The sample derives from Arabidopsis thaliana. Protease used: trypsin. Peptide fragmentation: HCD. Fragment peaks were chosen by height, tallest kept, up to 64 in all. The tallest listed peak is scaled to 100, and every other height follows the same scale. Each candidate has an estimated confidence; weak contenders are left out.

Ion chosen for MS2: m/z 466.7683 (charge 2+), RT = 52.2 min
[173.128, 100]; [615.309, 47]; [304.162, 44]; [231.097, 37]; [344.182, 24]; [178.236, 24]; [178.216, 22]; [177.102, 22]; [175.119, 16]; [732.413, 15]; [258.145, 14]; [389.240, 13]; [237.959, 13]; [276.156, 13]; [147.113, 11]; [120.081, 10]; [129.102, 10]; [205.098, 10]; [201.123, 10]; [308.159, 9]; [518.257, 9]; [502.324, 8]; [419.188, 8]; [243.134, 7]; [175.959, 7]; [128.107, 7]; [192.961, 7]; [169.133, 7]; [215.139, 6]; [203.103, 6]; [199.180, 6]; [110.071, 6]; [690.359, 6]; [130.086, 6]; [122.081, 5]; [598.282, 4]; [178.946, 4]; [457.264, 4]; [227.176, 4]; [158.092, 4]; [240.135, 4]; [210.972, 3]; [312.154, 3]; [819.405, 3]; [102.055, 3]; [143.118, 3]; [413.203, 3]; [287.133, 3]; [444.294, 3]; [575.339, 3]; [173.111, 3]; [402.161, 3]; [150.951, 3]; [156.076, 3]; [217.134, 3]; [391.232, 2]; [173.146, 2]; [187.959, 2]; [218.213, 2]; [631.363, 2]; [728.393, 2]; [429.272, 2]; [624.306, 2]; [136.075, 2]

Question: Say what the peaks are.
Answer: 147.113 y1, 276.156 y2, 389.240 y3, 502.324 y4, 631.363 y5, 732.413 y6, 201.123 b2, 129.102 y1-H2O, 130.086 y1-NH3, 258.145 y2-H2O, 413.203 b4-H2O, 173.128 a2, 344.182 internal-ITE, 457.264 internal-ITEI, 102.055 imm(E)

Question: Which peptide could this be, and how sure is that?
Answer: SITEIIEK
Estimated confidence: firm, 99%

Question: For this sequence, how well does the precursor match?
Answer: The mass error is -0.6 ppm, as the calculated m/z is 466.7686.

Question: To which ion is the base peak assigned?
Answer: The identity of the m/z 173.128 peak is a2: the first 2 residues (SI), charge 1+, minus CO.

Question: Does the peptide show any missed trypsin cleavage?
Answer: None present.

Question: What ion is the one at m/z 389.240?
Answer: The m/z 389.240 peak is y3, meaning the last 3 residues (IEK), charge 1+.